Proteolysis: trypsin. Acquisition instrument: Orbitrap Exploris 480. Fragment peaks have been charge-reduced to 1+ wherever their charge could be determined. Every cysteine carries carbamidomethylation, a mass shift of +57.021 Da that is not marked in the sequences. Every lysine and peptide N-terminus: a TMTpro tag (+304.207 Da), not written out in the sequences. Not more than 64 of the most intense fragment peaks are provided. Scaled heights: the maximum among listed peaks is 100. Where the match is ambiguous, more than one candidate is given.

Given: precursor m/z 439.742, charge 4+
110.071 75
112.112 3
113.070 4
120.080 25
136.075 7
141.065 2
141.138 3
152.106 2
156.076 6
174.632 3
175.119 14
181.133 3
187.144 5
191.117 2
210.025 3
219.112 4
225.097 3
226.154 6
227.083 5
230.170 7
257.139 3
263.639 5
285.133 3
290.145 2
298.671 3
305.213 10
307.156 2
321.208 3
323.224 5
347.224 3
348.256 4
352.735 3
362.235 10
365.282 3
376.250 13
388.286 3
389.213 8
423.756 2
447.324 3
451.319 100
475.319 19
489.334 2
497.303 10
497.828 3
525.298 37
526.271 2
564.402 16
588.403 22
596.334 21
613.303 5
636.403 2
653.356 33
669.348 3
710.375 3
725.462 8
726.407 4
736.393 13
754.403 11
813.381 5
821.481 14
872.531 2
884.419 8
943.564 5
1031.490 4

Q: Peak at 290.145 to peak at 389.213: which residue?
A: The observed gap, 99.068, agrees with the residue mass of valine (V), 99.068.

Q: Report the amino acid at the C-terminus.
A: R, arginine.

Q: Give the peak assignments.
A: 175.12: y1; 290.15: y2; 389.21: y3; 526.27: y4; 263.64: y4++; 613.30: y5; 307.16: y5++; 813.38: y7; 884.42: y8; 1031.49: y9; 376.25: b1; 489.33: b2; 588.40: b3; 725.46: b4; 872.53: b5; 943.56: b6; 348.26: a1; 110.07: imm H; 120.08: imm F; 305.21: cleaved tag

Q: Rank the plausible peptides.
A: AIVHFAAESHVDR
Confidence: very high

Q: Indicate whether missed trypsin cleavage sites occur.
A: No, none.